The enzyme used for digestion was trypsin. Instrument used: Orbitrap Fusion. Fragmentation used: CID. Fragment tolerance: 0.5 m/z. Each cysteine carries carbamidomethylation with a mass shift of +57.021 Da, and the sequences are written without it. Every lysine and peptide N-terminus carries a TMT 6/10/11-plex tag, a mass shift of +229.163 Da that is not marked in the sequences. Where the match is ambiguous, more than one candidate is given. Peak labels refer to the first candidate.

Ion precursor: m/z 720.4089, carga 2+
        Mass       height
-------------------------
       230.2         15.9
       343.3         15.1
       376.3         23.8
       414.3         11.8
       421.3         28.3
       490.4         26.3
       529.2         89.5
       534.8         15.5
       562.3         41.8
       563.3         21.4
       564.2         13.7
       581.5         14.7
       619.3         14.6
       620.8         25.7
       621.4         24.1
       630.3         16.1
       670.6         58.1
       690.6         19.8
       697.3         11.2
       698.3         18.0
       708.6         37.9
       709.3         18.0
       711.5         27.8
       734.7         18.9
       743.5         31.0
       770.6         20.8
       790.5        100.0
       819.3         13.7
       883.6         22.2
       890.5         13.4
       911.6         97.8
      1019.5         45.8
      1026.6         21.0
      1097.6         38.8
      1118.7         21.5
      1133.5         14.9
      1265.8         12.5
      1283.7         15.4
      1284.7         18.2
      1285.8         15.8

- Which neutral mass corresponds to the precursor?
  The calculation (m/z − 1.00728) × 2 returns 1438.803 Da.

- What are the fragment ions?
  421.3 [y3 +VFR], 697.3 [y5 +FE], 911.6 [y7 +TL], 1026.6 [y8 +D], 1097.6 [y9 +A], 343.3 [b1 +L], 414.3 [b2 +A], 529.2 [b3 +D], 630.3 [b4 +T], 743.5 [b5 +L], 890.5 [b6 +F], 1019.5 [b7 +E], 1118.7 [b8 +V], 1265.8 [b9 +F], 711.5 [p-H2O^2]

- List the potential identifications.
  LADTLFEVFR
ID confidence: 99%
Competing matches: n/a

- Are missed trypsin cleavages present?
  No missed sites.

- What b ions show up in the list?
  b1, b2, b3, b4, b5, b6, b7, b8 and b9.